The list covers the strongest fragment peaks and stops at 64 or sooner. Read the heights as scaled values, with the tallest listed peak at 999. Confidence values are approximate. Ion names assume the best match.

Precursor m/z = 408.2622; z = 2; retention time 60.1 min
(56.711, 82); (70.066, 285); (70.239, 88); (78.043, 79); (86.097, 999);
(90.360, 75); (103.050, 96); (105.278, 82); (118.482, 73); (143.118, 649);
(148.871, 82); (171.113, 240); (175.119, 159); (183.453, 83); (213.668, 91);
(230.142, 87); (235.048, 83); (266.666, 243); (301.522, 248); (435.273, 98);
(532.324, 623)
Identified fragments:
| m/z | ion |
|---|---|
| 175.119 | y1 +R |
| 435.273 | y3 +FL |
| 532.324 | y4 +P |
| 266.666 | y4++ |
| 171.113 | b2 +GI |
| 143.118 | a2 |
| 70.066 | immonium P |
| 86.097 | immonium L/I |
Top hit: GILPFLR
Posterior probability: 80%
Other candidates: GLLPFLR 10%
Measured neutral mass: 814.510 Da

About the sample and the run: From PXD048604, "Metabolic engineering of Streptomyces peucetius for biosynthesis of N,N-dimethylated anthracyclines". Organism(s): Streptomyces peucetius subsp. caesius. Biomass lysed in SDS buffer, chloroform-methanol precipitation, RapiGest, DTT/iodoacetamide, trypsin digestion, StageTip C18 desalting; nanoLC (HSS T3 C18) on Q Exactive HF, positive DDA, MaxQuant LFQ. The protein sample was treated with trypsin for digestion. Precursors were fragmented using HCD; instrument: Q Exactive HF.